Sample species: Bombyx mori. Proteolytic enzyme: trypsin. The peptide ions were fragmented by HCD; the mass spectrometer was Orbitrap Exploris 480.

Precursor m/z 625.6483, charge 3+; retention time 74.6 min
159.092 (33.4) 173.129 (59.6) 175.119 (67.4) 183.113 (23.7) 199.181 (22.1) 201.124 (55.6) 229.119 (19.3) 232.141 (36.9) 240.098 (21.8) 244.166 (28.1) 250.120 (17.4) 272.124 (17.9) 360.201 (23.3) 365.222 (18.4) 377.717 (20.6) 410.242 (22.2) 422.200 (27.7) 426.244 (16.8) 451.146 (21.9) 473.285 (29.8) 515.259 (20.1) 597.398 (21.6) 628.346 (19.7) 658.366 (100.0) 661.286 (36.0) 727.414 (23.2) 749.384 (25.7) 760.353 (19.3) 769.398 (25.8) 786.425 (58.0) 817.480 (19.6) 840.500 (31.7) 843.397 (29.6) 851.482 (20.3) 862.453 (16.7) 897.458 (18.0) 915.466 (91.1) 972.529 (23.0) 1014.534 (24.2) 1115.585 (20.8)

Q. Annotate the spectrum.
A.
175.12: y1 +R
232.14: y2 +G
360.20: y3 +Q
473.29: y4 +L
658.37: y6 +GQ
786.43: y7 +Q
915.47: y8 +E
1014.53: y9 +V
1115.59: y10 +T
451.15: b4
661.29: b6 +PL
760.35: b7 +V
769.40: y7-NH3
897.46: y8-H2O
843.40: b8-H2O
173.13: internal VT-CO
183.11: internal VT-H2O
201.12: internal VT
229.12: internal VE

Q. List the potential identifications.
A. M(ox)SESPLVTVEQGQLQGR
Chance of being right: 0.99

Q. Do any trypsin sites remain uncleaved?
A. None present.

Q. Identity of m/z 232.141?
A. m/z 232.141 is y2: the last 2 residues (GR), charge 1+.

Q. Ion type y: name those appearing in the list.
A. y1, y2, y3, y4, y6, y7, y8, y9 and y10.

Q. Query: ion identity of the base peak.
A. Identity of m/z 658.366: y6 - the last 6 residues (GQLQGR), charge 1+.